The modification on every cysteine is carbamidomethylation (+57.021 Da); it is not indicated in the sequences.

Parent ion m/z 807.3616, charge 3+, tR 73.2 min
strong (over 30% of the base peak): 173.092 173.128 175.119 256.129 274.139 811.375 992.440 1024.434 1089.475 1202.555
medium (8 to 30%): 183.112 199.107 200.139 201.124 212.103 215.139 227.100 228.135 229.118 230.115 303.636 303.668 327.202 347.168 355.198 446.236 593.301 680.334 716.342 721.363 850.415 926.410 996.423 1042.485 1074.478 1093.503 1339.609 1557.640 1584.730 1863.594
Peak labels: 173.092 -> b2, 173.128 -> int. TV-CO, 175.119 -> y1, 183.112 -> int. TV-H2O, 201.124 -> int. TV, 256.129 -> b3-H2O, 274.139 -> b3, 355.198 -> b4-H2O, 593.301 -> y5, 680.334 -> y6, 811.375 -> y7, 926.410 -> y8, 992.440 -> y19-CH4SO++, 1024.434 -> y19++, 1089.475 -> y9, 1202.555 -> y10, 1339.609 -> y11, 1584.730 -> y14
Top candidate: TATVGGAM(+15.99)MGSTHIYDMSTVMSR, probability 50%; else TATVGGAMM(+15.99)GSTHIYDMSTVMSR, probability 50%
Source protein: Splicing factor 3B subunit 2 (SF3B2, Q13435) | Species: Homo sapiens

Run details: Species in the dataset: Caenorhabditis elegans and Homo sapiens. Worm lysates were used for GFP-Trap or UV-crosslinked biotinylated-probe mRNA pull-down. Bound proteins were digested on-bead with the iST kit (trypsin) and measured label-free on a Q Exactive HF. The digest was prepared with trypsin. Acquired on Q Exactive HF with HCD.